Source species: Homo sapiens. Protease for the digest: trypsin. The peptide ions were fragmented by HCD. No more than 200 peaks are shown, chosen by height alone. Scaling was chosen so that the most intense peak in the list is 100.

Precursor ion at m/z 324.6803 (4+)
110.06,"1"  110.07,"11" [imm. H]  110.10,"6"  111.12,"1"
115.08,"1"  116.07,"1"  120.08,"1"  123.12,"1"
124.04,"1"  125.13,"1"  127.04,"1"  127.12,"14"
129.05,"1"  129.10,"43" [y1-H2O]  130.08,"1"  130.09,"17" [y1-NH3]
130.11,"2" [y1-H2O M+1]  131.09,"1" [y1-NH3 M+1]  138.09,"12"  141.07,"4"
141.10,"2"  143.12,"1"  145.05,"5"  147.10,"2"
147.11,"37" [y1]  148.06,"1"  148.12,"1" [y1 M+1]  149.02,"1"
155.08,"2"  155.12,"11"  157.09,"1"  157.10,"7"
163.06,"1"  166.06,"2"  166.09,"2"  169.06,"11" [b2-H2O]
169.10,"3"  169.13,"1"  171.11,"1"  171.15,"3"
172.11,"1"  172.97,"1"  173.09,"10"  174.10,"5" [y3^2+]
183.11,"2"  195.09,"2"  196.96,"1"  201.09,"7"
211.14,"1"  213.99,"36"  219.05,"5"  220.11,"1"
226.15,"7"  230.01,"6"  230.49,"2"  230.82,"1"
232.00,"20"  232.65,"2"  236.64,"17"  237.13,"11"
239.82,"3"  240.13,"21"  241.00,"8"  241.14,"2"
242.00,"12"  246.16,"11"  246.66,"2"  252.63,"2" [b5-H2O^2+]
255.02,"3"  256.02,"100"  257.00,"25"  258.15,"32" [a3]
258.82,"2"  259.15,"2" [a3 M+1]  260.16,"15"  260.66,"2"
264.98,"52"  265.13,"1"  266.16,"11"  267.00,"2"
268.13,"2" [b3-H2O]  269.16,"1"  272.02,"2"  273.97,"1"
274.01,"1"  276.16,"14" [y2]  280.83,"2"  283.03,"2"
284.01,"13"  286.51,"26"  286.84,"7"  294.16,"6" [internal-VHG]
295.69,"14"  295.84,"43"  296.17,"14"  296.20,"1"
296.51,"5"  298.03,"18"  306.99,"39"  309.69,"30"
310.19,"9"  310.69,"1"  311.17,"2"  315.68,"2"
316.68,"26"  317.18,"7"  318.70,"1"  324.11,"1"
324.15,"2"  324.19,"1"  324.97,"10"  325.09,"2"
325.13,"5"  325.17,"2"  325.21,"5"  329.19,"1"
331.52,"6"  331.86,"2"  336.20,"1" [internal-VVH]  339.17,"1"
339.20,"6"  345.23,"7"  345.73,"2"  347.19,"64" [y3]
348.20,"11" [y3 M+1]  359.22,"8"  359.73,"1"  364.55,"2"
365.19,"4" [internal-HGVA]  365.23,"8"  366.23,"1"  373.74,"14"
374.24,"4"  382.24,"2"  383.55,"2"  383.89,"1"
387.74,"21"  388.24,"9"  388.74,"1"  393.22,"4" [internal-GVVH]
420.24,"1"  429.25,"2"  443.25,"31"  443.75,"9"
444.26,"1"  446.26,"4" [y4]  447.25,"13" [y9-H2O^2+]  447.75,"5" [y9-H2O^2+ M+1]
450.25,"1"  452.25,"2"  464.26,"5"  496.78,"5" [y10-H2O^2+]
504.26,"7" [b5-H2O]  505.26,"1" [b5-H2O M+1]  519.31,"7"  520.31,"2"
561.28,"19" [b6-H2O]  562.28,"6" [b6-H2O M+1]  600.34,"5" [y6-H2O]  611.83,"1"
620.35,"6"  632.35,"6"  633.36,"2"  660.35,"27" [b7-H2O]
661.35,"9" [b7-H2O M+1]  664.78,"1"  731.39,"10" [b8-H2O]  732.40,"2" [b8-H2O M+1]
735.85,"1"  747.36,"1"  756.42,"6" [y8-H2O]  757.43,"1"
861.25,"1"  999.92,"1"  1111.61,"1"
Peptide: EGVVHGVATVAEK
Conf.: 0.90
Mods: none; Chemical formula: C56H94N16O19; Protein: Alpha-synuclein (SNCA, P37840); Taxon: Homo sapiens